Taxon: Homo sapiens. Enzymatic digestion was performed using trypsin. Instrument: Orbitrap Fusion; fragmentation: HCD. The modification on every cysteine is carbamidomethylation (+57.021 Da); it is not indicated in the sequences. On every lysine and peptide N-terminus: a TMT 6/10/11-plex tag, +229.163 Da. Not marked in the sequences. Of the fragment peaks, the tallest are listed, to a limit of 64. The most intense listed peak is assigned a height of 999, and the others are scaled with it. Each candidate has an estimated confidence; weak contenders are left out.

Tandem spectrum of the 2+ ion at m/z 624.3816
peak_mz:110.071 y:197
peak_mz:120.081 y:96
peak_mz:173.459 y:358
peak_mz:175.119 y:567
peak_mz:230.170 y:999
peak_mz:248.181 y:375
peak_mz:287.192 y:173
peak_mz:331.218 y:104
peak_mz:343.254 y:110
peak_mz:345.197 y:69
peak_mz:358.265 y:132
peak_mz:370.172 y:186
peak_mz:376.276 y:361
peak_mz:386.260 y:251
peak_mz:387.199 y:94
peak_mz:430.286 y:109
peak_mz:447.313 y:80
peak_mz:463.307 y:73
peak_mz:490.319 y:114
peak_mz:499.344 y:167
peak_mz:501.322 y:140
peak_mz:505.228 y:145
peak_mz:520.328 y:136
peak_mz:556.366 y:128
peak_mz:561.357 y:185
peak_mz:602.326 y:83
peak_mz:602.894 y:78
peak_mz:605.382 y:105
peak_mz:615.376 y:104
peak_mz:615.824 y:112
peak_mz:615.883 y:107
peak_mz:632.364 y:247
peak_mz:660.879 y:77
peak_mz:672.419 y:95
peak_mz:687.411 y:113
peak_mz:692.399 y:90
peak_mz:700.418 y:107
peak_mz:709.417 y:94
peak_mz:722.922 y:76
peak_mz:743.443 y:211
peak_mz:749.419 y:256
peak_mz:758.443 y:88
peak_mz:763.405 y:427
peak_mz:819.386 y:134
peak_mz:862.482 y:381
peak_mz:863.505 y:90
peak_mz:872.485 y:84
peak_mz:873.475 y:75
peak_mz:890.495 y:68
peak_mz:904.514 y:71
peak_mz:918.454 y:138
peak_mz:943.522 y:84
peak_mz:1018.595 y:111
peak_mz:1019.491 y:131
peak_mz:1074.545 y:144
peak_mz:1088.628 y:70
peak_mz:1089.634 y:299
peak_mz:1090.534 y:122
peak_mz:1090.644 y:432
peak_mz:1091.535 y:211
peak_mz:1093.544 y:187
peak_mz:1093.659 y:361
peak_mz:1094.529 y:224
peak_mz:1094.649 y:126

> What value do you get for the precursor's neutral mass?
1246.749 Da. Working: subtract the proton mass 1.00728 from the m/z, then multiply by 2.

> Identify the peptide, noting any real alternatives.
GVLGMANK, near certain

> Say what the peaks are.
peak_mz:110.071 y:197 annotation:n/a
peak_mz:120.081 y:96 annotation:n/a
peak_mz:173.459 y:358 annotation:n/a
peak_mz:175.119 y:567 annotation:n/a
peak_mz:230.170 y:999 annotation:cleaved tag
peak_mz:248.181 y:375 annotation:n/a
peak_mz:287.192 y:173 annotation:b(1)
peak_mz:331.218 y:104 annotation:n/a
peak_mz:343.254 y:110 annotation:n/a
peak_mz:345.197 y:69 annotation:n/a
peak_mz:358.265 y:132 annotation:a(2)
peak_mz:370.172 y:186 annotation:n/a
peak_mz:376.276 y:361 annotation:y(1)
peak_mz:386.260 y:251 annotation:b(2)
peak_mz:387.199 y:94 annotation:n/a
peak_mz:430.286 y:109 annotation:n/a
peak_mz:447.313 y:80 annotation:n/a
peak_mz:463.307 y:73 annotation:n/a
peak_mz:490.319 y:114 annotation:y(2)
peak_mz:499.344 y:167 annotation:b(3)
peak_mz:501.322 y:140 annotation:n/a
peak_mz:505.228 y:145 annotation:n/a
peak_mz:520.328 y:136 annotation:n/a
peak_mz:556.366 y:128 annotation:b(4)
peak_mz:561.357 y:185 annotation:y(3)
peak_mz:602.326 y:83 annotation:n/a
peak_mz:602.894 y:78 annotation:n/a
peak_mz:605.382 y:105 annotation:n/a
peak_mz:615.376 y:104 annotation:precursor-H2O^2
peak_mz:615.824 y:112 annotation:n/a
peak_mz:615.883 y:107 annotation:precursor-H2O^2+i
peak_mz:632.364 y:247 annotation:n/a
peak_mz:660.879 y:77 annotation:n/a
peak_mz:672.419 y:95 annotation:n/a
peak_mz:687.411 y:113 annotation:b(5)
peak_mz:692.399 y:90 annotation:y(4)
peak_mz:700.418 y:107 annotation:n/a
peak_mz:709.417 y:94 annotation:n/a
peak_mz:722.922 y:76 annotation:n/a
peak_mz:743.443 y:211 annotation:n/a
peak_mz:749.419 y:256 annotation:y(5)
peak_mz:758.443 y:88 annotation:b(6)
peak_mz:763.405 y:427 annotation:n/a
peak_mz:819.386 y:134 annotation:n/a
peak_mz:862.482 y:381 annotation:n/a
peak_mz:863.505 y:90 annotation:n/a
peak_mz:872.485 y:84 annotation:b(7)
peak_mz:873.475 y:75 annotation:n/a
peak_mz:890.495 y:68 annotation:n/a
peak_mz:904.514 y:71 annotation:n/a
peak_mz:918.454 y:138 annotation:n/a
peak_mz:943.522 y:84 annotation:n/a
peak_mz:1018.595 y:111 annotation:n/a
peak_mz:1019.491 y:131 annotation:n/a
peak_mz:1074.545 y:144 annotation:n/a
peak_mz:1088.628 y:70 annotation:n/a
peak_mz:1089.634 y:299 annotation:n/a
peak_mz:1090.534 y:122 annotation:n/a
peak_mz:1090.644 y:432 annotation:n/a
peak_mz:1091.535 y:211 annotation:n/a
peak_mz:1093.544 y:187 annotation:n/a
peak_mz:1093.659 y:361 annotation:n/a
peak_mz:1094.529 y:224 annotation:n/a
peak_mz:1094.649 y:126 annotation:n/a

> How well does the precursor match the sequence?
Error +1.1 ppm vs. calculated m/z 624.3809.